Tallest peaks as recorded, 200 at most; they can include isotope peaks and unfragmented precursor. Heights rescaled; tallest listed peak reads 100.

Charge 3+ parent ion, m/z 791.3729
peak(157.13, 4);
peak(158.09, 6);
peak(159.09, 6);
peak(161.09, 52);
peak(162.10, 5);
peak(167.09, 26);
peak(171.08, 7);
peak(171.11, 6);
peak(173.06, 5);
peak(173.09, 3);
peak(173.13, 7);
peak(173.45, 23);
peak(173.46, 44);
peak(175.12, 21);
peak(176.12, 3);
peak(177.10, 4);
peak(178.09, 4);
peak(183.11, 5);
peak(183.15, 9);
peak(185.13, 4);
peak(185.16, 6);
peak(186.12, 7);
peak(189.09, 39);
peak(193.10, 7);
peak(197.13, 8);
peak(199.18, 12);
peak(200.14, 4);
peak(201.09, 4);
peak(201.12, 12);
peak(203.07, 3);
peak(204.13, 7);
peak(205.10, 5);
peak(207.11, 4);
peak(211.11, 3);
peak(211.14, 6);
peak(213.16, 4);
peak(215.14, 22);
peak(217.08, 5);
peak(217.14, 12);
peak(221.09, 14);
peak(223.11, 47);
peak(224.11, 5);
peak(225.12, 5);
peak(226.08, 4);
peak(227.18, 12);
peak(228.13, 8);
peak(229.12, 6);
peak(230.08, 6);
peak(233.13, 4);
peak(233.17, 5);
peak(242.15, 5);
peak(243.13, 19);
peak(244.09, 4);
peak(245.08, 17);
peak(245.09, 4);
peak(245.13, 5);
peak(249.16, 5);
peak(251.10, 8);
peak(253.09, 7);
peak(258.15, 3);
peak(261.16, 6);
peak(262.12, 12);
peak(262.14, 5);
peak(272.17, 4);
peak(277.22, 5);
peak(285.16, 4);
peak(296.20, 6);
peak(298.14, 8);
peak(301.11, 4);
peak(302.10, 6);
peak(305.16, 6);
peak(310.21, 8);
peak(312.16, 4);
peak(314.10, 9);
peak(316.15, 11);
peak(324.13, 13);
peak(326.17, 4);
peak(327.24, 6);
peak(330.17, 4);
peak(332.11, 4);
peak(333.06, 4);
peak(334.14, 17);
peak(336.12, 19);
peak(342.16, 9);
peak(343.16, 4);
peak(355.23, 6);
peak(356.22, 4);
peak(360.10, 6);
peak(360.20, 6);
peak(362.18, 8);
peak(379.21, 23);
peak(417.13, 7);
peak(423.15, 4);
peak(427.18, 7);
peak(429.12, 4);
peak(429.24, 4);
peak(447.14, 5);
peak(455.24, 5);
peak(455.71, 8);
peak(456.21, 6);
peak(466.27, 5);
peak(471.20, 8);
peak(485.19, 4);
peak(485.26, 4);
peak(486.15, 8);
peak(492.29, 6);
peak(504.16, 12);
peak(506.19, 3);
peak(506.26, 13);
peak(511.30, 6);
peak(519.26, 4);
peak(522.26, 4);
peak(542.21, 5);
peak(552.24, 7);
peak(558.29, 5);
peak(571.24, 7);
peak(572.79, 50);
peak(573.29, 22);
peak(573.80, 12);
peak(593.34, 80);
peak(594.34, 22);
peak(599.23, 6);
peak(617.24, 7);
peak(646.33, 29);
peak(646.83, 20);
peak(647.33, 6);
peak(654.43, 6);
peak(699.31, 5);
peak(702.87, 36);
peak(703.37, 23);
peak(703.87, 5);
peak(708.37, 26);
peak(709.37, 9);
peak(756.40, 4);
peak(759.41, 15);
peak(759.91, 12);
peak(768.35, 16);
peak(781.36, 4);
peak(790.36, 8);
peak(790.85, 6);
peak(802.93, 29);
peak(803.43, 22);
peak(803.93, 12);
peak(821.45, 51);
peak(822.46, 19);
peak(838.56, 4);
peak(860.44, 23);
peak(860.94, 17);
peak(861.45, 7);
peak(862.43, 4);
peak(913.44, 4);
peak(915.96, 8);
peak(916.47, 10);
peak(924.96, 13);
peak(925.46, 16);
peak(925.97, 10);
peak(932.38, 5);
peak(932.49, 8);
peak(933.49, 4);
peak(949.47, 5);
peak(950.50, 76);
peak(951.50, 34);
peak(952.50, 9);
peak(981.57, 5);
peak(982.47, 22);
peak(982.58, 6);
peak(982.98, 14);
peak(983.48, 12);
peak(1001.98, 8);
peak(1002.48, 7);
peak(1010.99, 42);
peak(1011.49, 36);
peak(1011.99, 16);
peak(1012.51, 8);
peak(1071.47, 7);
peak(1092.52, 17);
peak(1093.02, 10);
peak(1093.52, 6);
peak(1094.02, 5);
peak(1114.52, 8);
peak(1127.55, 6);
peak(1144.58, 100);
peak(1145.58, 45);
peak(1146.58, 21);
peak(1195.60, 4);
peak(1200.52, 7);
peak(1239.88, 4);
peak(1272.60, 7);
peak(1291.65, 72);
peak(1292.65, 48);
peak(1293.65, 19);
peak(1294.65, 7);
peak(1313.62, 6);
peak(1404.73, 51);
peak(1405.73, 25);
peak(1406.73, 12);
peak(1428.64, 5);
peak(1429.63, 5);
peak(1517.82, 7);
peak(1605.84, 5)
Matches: {"TSYGDEDSILFH[Carbamidomethyl]EIDTIGFR": "90%"}
Modifications: carbamidomethylation on H12
Chemical formula: C105H154N26O37
Calculated monoisotopic mass: 2371.0968 Da
Mass error: +0.0 ppm
Intensity explained: 77%
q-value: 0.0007
Protein match: Outer membrane protein, OMP85 family (HMPREF0397_1768, D5REY3)
Protein positions: 432-451
Taxon: Fusobacterium nucleatum
Observed mass: 2371.097 Da
Fragment ions:
y1 175.12
y3 379.21
y4 492.29
y5 593.34
y6 708.37
y7 821.45
y8 950.50
y9 1144.58
y9++ 572.79
y10 1291.65
y10++ 646.33
y11 1404.73
y11++ 702.87
y12 1517.82
y12++ 759.41
y13++ 802.93
y14++ 860.44
y15++ 924.96
y16++ 982.47
y17++ 1010.99
y18++ 1092.52
b2 189.09
y1-NH3 158.09
y2-NH3 305.16
y3-NH3 362.18
y8-H2O 932.49
y9-NH3 1127.55
y15-H2O++ 915.96
y17-H2O++ 1001.98
b2-H2O 171.08
b3-H2O 334.14
b5-H2O 506.19
a2 161.09
IG internal 171.11
GD internal 173.06
SI-CO internal 173.13
GF-CO internal 177.10
SI-H2O internal 183.11
YG-CO internal 193.10
TI-H2O internal 197.13
IL-CO internal 199.18
SI internal 201.12
DS internal 203.07
GF internal 205.10
TI internal 215.14
DT internal 217.08
YG internal 221.09
SY-CO internal 223.11
EI-H2O internal 225.12
IL internal 227.18
ID internal 229.12
LF-CO internal 233.17
EI internal 243.13
DE internal 245.08
SY internal 251.10
LF internal 261.16
DSI-H2O internal 298.14
GDE internal 302.10
IDT-H2O internal 312.16
EDS-H2O internal 314.10
DSI internal 316.15
H[Carbamidomethyl]E internal 324.13
IDT internal 330.17
EDS internal 332.11
YGD internal 336.12
FH[Carbamidomethyl] internal 342.16
DED internal 360.10
GDED internal 417.13
SYGD internal 423.15
DSIL internal 429.24
DEDS internal 447.14
FH[Carbamidomethyl]E internal 471.20
H[Carbamidomethyl]EID internal 552.24
a2 iso1 162.10
y1 iso1 176.12
SY-CO internal iso1 224.11
FH[Carbamidomethyl] internal iso1 343.16
y9++ iso1 573.29
y9++ iso2 573.80
y5 iso1 594.34
y10++ iso1 646.83
y10++ iso2 647.33
y11++ iso1 703.37
y11++ iso2 703.87
y6 iso1 709.37
y12++ iso1 759.91
y13++ iso1 803.43
y13++ iso2 803.93
y7 iso1 822.46
y14++ iso1 860.94
y14++ iso2 861.45
y15-H2O++ iso1 916.47
y15++ iso1 925.46
y15++ iso2 925.97
y8-H2O iso1 933.49
y8 iso1 951.50
y8 iso2 952.50
y16++ iso1 982.98
y16++ iso2 983.48
y17-H2O++ iso1 1002.48
y17++ iso1 1011.49
y17++ iso2 1011.99
y18++ iso1 1093.02
y18++ iso2 1093.52
y18++ iso3 1094.02
y9 iso1 1145.58
y9 iso2 1146.58
y10 iso1 1292.65
y10 iso2 1293.65
y10 iso3 1294.65
y11 iso1 1405.73
y11 iso2 1406.73

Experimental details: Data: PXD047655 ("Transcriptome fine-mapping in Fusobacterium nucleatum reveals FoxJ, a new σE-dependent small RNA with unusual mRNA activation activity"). Organism(s): Fusobacterium nucleatum subsp. nucleatum ATCC 23726. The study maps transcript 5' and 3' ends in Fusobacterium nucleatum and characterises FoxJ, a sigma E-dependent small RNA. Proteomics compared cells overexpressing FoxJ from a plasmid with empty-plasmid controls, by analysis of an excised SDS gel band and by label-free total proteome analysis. Gel band excision with in-gel trypsin digestion, or reduction/alkylation, acetone precipitation, Lys-C/trypsin digestion of total protein; nanoLC-MS/MS on Orbitrap Fusion ETD with EASY-nLC 1000; MaxQuant label-free quantification. Sample conditions: strain: ATCC 23726; material: cells; genome: NZ_CP028109.1. The proteins had been digested by trypsin. Recorded with HCD fragmentation (instrument: Orbitrap Fusion).